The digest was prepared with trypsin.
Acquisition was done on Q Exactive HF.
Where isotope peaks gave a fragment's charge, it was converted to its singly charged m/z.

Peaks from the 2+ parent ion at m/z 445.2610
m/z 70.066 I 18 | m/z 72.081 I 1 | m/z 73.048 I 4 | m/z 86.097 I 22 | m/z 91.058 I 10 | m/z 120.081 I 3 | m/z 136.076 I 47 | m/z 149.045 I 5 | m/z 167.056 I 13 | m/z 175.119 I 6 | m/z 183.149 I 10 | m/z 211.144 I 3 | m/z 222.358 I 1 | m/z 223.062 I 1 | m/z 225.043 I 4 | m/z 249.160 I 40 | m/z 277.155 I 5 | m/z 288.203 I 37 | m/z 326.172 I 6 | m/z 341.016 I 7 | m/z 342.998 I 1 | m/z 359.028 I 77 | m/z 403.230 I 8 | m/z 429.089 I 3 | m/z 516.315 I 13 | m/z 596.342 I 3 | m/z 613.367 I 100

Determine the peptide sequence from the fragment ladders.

Given a precursor m/z of 445.2610 and a charge of 2+, the neutral mass equals 888.507 Da.

y ions, from the C-terminus, starting at water plus a proton (19.018):
y1 175.119: +156.101 = R
y2 288.203: +113.084 = L/I
y3 403.230: +115.027 = D
y4 516.315: +113.085 = L/I
y5 613.367: +97.052 = P
From the final y ion to the full peptide (MH+): 276.15 = a gap consistent with L/I + Y

Sequence with mass gaps: {276.15}PLDLR. Read L as L or I.

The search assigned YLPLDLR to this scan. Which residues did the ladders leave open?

276.15 Da is YL, whose residues add up to 276.147.
Its calculated mass is 888.507 Da, and the precursor gives 888.507.

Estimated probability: 0.99
Interpreted peaks: immonium P (70.07), immonium L/I (86.10), immonium Y (136.08), y1 (175.12), LP-28 internal (183.15), LP internal (211.14), a2 (249.16), b2 (277.16), y2 (288.20), PLD internal (326.17), y3 (403.23), y4 (516.32), y5-17 (596.34), y5 (613.37)